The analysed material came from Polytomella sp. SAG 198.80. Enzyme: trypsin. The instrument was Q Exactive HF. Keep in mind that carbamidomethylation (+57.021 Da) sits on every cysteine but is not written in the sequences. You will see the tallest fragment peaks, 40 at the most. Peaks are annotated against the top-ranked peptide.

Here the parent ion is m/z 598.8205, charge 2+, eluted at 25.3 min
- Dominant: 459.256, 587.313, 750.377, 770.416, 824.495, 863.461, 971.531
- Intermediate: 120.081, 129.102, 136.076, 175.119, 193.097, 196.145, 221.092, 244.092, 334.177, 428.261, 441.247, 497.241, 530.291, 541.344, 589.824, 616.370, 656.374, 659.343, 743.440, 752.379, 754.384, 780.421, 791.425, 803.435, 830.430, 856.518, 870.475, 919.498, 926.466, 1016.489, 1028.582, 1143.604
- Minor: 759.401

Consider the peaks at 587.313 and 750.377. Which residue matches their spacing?
The gap equals 163.064 and corresponds to tyrosine (Y), which has a residue mass of 163.063.

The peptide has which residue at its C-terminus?
That is lysine (K).

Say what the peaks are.
129.102: y1-H2O, 136.076: immonium Y, 193.097: a2, 221.092: b2, 334.177: b3, 441.247: y5-H2O, 459.256: y5, 530.291: y6, 587.313: y7, 750.377: y8, 863.461: y9

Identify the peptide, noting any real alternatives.
  GYLLYGAPGTGK (99%)

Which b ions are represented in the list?
b2 and b3.

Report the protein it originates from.
BCS1 N-terminal domain-containing protein (PPAR00522_LOCUS8688, A0A7S0YIH0, Polytomella parva), residues 263 to 274.

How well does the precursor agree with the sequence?
+2.3 ppm, based on a calculated m/z of 598.8191.